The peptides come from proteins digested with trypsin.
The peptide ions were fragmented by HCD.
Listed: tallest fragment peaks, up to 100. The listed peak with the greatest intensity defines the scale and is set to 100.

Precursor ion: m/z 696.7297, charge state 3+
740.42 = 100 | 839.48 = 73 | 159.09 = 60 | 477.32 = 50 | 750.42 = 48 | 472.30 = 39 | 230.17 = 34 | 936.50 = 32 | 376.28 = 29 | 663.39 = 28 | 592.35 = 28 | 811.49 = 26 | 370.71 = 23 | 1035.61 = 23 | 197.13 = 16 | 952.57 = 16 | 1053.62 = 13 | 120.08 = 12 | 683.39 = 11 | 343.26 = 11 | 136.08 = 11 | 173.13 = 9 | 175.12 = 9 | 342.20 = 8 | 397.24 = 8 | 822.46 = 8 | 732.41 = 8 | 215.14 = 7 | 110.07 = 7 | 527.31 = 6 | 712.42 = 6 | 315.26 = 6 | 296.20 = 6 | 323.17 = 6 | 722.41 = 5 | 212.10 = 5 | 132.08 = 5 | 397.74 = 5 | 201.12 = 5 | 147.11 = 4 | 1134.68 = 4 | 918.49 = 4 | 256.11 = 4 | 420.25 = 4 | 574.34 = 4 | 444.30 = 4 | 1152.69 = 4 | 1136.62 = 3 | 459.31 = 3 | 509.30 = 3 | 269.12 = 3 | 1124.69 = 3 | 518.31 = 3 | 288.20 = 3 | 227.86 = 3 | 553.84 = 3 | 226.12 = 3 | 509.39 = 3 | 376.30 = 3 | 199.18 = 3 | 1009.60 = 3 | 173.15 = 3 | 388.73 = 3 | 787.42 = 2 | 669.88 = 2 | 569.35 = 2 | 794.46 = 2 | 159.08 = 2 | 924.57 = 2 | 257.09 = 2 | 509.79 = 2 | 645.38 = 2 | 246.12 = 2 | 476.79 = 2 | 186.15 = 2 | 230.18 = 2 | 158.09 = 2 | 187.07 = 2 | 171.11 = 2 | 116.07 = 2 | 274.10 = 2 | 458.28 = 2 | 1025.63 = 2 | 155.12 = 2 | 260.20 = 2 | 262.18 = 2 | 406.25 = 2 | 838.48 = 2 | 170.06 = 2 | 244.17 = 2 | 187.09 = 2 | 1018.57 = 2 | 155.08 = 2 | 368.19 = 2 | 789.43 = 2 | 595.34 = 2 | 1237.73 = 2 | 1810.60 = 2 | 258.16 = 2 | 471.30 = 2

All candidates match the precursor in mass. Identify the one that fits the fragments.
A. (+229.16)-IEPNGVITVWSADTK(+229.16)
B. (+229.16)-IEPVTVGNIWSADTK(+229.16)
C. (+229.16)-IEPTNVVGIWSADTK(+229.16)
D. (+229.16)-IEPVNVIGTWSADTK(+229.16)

Candidate A. The number of matched b and y ions is 16 for A, 10 for B, 10 for C and 10 for D.

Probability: 0.99
Assignments: 740.42 (b5), 839.48 (b6), 159.09 (imm. W), 477.32 (y2), 750.42 (y5), 472.30 (b2), 230.17 (tag ion), 936.50 (y6), 376.28 (y1), 663.39 (y4), 592.35 (y3), 811.49 (a6), 1035.61 (b8-H2O), 197.13 (IT-H2O internal), 952.57 (b7), 1053.62 (b8), 683.39 (b4), 343.26 (b1), 173.13 (TV-CO internal), 822.46 (b6-NH3), 732.41 (y5-H2O), 215.14 (IT internal), 712.42 (a5), 315.26 (a1), 722.41 (b5-H2O), 212.10 (PN internal), 201.12 (TV internal), 1134.68 (b9-H2O), 918.49 (y6-H2O), 574.34 (y3-H2O), 444.30 (a2), 1152.69 (b9), 1136.62 (y8), 459.31 (y2-H2O), 269.12 (PNG internal), 1124.69 (a9), 569.35 (b3), 159.08 (SA internal), 924.57 (a7), 645.38 (y4-H2O), 187.07 (AD internal), 274.10 (SAD internal), 1025.63 (a8), 368.19 (PNGV internal)